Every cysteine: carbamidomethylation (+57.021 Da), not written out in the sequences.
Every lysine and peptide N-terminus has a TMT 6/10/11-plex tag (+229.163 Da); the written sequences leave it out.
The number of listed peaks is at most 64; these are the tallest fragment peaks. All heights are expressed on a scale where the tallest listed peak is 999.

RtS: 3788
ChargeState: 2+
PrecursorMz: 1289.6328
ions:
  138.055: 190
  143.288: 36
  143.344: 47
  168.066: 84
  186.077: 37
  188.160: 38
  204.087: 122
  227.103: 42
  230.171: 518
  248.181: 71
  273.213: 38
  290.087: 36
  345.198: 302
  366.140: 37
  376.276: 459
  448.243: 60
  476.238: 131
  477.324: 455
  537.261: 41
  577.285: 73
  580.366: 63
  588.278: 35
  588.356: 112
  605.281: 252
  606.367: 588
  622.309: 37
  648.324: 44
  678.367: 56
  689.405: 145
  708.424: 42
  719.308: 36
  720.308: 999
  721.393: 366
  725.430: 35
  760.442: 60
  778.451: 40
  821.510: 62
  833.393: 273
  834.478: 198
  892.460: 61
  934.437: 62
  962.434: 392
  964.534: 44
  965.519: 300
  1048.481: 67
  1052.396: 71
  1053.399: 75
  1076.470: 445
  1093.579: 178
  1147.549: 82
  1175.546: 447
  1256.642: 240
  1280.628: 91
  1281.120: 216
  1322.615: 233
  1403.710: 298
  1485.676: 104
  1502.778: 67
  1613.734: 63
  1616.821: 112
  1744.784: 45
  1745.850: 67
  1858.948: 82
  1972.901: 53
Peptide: DMEDLENVFYQMIDETK
Certainty: 99%
Modifications: only the fixed ones
Calculated mass: 2577.2384 Da
Error: +4.9 ppm
Intensity explained: 83%
Order not shown by the fragments: none
Fragment ions:
- 720.308: b4
- 606.367: y3
- 230.171: tag ion
- 376.276: y1
- 477.324: y2
- 1175.546: b8
- 1076.470: b7
- 962.434: b6
- 721.393: y4
- 345.198: b1
- 965.519: y6
- 1403.710: y9
- 833.393: b5
- 605.281: b3
- 1256.642: y8
- 1322.615: b9
- 1281.120: prec-NH3++
- 834.478: y5
- 1093.579: y7
- 476.238: b2
- 1616.821: y11
- 588.356: y3-H2O
- 1485.676: b10
- 1280.628: prec-H2O++
- 1858.948: y13
- 1147.549: a8
- 577.285: a3
- 1048.481: a7
- 1745.850: y12
- 1502.778: y10
- 1613.734: b11
- 934.437: a6
- 448.243: a2
- 1972.901: b14
- 1744.784: b12

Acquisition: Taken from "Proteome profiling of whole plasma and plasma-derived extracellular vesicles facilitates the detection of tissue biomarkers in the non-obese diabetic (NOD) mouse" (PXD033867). The sample derives from Mus musculus. Recorded for this sample: strain: NOD; fraction: HiRIEF fraction 02. Cleavage enzyme: trypsin. Mass spectrometer Q Exactive HF, fragmentation HCD.